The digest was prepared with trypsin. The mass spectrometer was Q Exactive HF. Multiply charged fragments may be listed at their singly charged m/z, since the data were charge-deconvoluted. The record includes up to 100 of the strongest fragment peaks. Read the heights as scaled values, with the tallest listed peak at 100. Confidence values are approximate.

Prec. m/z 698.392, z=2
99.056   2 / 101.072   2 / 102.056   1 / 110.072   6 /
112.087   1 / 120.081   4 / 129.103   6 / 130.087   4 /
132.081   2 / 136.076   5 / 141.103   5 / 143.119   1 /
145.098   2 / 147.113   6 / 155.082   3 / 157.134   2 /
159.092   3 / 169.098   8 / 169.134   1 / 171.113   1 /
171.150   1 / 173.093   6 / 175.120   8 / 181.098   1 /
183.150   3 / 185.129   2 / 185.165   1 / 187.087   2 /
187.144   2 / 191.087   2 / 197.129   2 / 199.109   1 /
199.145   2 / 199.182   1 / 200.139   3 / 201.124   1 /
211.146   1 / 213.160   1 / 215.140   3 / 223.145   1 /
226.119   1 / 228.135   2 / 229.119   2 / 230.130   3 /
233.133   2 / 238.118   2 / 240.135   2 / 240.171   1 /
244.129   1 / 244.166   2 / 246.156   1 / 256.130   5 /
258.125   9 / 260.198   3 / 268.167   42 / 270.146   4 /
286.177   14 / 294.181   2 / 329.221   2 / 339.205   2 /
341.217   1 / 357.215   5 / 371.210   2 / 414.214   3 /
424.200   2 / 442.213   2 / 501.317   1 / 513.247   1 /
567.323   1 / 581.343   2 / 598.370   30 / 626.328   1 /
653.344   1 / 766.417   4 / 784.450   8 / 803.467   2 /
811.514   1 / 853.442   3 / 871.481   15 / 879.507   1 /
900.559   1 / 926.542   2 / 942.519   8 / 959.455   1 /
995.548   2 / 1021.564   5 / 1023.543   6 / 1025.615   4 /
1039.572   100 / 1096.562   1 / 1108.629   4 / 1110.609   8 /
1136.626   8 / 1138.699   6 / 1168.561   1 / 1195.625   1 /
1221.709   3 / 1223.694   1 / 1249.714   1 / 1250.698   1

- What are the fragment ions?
  y10+ (1039.57), b3-H2O+ (268.17), y6+ (598.37), y8+ (871.48), b3+ (286.18), y7+ (784.45), y9+ (942.52), y11+ (1110.61), y1+ (175.12), internal AP (169.10), b2+ (173.09), internal PAS (256.13), internal AP-CO (141.10), y10-H2O+ (1021.56), b4+ (357.22), immonium W (159.09), internal TL (215.14), b2-H2O+ (155.08), a4+ (329.22), internal APA (240.14), internal TL-H2O (197.13), internal LA (185.13), a2+ (145.10), internal TL-CO (187.14), y6-NH3+ (581.34), internal PASW (442.21), internal PAS-H2O (238.12), b4-H2O+ (339.21), internal LA-CO (157.13), y2+ (246.16), y12+ (1223.69), immonium R-NH3 (112.09), y5+ (501.32)

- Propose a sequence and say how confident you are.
  #1 ATLAPASWPAALAR (prob. 99%)

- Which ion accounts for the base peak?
  m/z 1039.572 corresponds to y10+, i.e. the last 10 residues (PASWPAALAR), charge 1+.

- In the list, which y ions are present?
  y1, y2, y5, y6, y7, y8, y9, y10, y11 and y12.